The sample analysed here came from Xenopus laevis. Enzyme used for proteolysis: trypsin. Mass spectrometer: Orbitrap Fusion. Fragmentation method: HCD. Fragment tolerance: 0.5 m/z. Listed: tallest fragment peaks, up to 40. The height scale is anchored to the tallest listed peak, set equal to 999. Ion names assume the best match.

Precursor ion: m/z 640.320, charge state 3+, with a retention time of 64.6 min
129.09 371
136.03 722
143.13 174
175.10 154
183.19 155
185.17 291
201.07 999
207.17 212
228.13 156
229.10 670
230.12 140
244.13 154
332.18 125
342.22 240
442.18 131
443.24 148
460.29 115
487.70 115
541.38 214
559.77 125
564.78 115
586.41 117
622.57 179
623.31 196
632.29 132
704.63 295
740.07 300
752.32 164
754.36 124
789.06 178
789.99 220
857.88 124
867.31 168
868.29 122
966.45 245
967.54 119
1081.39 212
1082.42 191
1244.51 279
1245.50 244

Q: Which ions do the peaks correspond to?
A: 332.18: y3 +NAK; 460.29: y4 +K; 752.32: y6 +YE; 867.31: y7 +D; 966.45: y8 +V; 1081.39: y9 +D; 541.38: y9^2+; 1244.51: y10 +Y; 622.57: y10^2+; 704.63: y11^2+ +Y; 740.07: y12^2+ +A; 229.10: b2 +DL; 342.22: b3 +L; 129.09: y1-H2O; 442.18: y4-H2O; 443.24: y4-NH3; 201.07: a2; 136.03: immonium Y; 967.54: y8 M+1; 1245.50: y10 M+1

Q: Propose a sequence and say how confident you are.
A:
#1 DLLVAYYDVDYEKNAK | 99%

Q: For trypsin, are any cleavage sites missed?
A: The chain stayed uncut after K13, which makes 1.

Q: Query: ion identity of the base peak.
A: m/z 201.07: a2, the first 2 residues (DL), charge 1+, minus CO.

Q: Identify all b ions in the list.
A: b2 and b3.